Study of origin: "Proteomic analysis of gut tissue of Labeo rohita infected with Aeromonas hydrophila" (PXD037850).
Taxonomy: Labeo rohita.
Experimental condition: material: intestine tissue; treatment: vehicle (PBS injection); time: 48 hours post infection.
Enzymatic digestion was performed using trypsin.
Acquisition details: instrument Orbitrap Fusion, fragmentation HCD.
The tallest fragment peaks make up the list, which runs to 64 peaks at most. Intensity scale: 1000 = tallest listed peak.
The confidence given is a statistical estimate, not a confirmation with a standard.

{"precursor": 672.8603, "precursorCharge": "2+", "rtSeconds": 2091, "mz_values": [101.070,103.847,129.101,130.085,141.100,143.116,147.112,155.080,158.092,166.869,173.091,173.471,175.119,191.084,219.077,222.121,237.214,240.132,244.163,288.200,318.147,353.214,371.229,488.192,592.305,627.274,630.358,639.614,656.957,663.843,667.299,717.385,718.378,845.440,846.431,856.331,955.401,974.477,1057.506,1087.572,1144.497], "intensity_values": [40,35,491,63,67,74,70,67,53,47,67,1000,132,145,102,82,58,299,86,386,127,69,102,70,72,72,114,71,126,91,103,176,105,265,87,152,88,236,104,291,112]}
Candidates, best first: {"EKLEQSQVDLR": "99%"}
Mods: none; Formula: C56H97N17O21; Calculated mass: 1343.7045 Da; Bonds covered: 7 of 10; Protein: Kinectin-like isoform X2 (ROHU_037299, A0A498LSE6); Taxon: Labeo rohita; Order not fixed by the main ion series: E1-K2, Q7-D9
Assignments: {"imm(Q)": 101.07, "y1-NH3": 158.09, "y1": 175.12, "b2-H2O": 240.13, "y2": 288.20, "b3-H2O": 353.21, "b3": 371.23, "y5": 630.36, "parent-H2O²⁺": 663.84, "y6": 717.39, "y7": 845.44, "y8": 974.48, "b9": 1057.51, "y9": 1087.57}